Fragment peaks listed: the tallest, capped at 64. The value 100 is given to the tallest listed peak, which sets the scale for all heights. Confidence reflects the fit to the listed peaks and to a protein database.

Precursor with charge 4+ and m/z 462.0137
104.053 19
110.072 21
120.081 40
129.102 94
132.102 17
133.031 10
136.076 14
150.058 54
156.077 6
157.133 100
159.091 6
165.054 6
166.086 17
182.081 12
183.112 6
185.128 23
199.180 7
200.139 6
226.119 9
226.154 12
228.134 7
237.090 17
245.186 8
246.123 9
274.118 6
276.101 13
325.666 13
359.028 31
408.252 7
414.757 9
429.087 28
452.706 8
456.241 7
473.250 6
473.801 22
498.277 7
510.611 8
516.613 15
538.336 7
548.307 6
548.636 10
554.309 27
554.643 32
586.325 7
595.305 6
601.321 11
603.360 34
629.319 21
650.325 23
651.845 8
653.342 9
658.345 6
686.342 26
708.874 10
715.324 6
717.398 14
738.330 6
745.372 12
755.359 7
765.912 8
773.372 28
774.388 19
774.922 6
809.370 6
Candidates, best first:
#1 AILNKEDDSKEKTKIL, 90%
Modifications: none
Formula: C80H141N21O28
Calculated mass: 1844.0255 Da
Cleavages seen: 7 of 15
Protein: Elongation factor G, mitochondrial (GFM1, Q96RP9)
Location: 327-342
Protein's organism: Homo sapiens
Ions assigned: 132.102 y1, 245.186 y2, 473.801 y8^2, 653.342 y11^2, 717.398 y12^2, 516.613 y13^3, 554.309 y14^3, 185.128 b2, 157.133 a2, 554.643 y14^3 13C

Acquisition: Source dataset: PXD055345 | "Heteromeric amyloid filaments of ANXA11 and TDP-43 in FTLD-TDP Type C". Derived from Homo sapiens. The protease used was chymotrypsin. The instrument was Q Exactive Plus, and the fragmentation method was HCD.